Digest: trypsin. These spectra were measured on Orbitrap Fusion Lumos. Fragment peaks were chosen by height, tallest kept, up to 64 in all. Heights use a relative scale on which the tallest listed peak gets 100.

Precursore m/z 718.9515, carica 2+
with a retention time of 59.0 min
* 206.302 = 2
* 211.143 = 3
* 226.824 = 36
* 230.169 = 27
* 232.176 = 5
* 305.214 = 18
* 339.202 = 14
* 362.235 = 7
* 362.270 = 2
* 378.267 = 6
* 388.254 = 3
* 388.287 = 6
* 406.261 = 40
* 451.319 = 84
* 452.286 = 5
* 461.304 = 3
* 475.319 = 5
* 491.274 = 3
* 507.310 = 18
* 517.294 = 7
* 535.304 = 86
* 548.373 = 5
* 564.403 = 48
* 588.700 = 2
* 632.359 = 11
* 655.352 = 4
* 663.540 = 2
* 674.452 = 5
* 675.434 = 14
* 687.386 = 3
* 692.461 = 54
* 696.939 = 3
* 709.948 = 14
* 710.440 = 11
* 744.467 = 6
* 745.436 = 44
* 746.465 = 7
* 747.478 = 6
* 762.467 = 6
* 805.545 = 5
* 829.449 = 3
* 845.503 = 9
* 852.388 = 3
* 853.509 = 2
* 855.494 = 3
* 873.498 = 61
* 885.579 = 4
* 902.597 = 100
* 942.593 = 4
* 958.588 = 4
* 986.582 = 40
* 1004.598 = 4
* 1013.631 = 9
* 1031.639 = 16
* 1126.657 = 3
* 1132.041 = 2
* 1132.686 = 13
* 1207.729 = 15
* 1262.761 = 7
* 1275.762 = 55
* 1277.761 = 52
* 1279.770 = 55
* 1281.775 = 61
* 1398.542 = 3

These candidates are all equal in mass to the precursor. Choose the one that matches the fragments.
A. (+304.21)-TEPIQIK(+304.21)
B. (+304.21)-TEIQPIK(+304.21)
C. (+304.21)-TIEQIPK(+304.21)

A.

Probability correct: 0.99
Assigned peaks: 211.143 is int(PI), 305.214 is tag ion, 339.202 is int(PIQ), 378.267 is a1, 406.261 is b1, 451.319 is y1, 452.286 is int(PIQI), 507.310 is a2, 517.294 is b2-H2O, 535.304 is b2, 564.403 is y2, 632.359 is b3, 674.452 is y3-H2O, 675.434 is y3-NH3, 692.461 is y3, 709.948 is precursor-H2O++, 710.440 is precursor-NH3++, 745.436 is b4, 805.545 is y4, 845.503 is a5, 855.494 is b5-H2O, 873.498 is b5, 885.579 is y5-NH3, 902.597 is y5, 958.588 is a6, 986.582 is b6, 1013.631 is y6-H2O, 1031.639 is y6